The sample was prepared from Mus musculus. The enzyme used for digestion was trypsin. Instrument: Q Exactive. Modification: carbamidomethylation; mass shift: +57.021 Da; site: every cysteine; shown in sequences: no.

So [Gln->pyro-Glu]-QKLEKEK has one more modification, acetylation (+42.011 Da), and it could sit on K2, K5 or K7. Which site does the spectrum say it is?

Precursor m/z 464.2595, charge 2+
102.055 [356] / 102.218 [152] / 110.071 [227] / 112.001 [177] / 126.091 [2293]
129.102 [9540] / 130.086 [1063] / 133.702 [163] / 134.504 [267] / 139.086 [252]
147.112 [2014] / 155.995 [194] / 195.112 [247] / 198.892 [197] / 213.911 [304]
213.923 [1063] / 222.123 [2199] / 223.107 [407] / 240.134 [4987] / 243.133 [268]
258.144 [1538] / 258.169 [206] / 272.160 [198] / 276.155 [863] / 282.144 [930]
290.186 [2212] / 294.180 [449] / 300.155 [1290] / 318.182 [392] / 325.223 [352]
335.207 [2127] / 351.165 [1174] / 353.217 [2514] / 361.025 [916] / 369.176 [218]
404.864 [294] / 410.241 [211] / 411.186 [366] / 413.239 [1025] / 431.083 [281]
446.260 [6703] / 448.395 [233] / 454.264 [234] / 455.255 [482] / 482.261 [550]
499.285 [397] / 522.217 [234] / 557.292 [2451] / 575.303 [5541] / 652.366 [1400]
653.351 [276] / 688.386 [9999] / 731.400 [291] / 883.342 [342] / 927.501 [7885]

Ion evidence (y(1) at 147.112, y(2) at 276.155 and b(5) at 652.366) fits K5, not K7. Take y(3) at 446.260, y(4) at 575.303 and y(5) at 688.386: this evidence fits K5 and not K2. The site turns out to be K5: [Gln->pyro-Glu]-QKLEK[Acetyl]EK.

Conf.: very high, 99%
Assigned peaks: {"y(5)": 688.386, "y(1)-H2O": 129.102, "y(3)": 446.260, "y(4)": 575.303, "b(2)": 240.134, "b(3)": 353.217, "y(4)-H2O": 557.292, "Imm-K(ac)-NH3": 126.091, "b(2)-H2O": 222.123, "b(3)-H2O": 335.207, "y(1)": 147.112, "y(2)-H2O": 258.144, "b(5)": 652.366, "internal-EK[Acetyl]": 300.155, "y(1)-NH3": 130.086, "internal-LEK[Acetyl]": 413.239, "internal-EK[Acetyl]-H2O": 282.144, "y(2)": 276.155, "b(4)": 482.261, "p-H2O++": 455.255, "b(2)-NH3": 223.107, "Imm-E": 102.055, "a(3)": 325.223, "internal-LE": 243.133, "a(4)": 454.264, "internal-EK[Acetyl]-CO": 272.160}